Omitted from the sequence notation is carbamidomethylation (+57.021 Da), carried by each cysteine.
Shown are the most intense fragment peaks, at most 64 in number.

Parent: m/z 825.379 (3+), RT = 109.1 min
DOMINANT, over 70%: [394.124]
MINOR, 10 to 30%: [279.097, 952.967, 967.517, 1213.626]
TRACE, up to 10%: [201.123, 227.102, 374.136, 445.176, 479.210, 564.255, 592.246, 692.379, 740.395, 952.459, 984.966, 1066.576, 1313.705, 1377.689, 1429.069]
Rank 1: YDDLPEM[+15.9949]AFYM[+15.9949]VGGIHEVVEK
Estimated confidence: 90%
Mods: oxidation on M7 and oxidation on M11
Calculated monoisotopic mass: 2473.1182 Da
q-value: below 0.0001
Protein: ATP synthase subunit beta, mitochondrial (ATP2, P38482)
Residues: 478-498
Taxon: Chlamydomonas reinhardtii
Measured neutral mass: 2473.115 Da
Assignments:
227.10 int. PE
279.10 b2
374.14 int. PEM[+15.9949]
394.12 b3
445.18 int. PEM[+15.9949]A
592.25 int. PEM[+15.9949]AF
740.40 y6
967.52 y9
1066.58 y10
1213.63 y11

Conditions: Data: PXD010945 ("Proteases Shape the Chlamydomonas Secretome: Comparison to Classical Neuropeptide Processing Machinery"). This sample is of Chlamydomonas reinhardtii origin. Experimental condition: material: soluble secretome of mating gametes; extract: SDS-PAGE gel slice, tryptic digest. Proteolytic enzyme: trypsin. The instrument used was Orbitrap Fusion.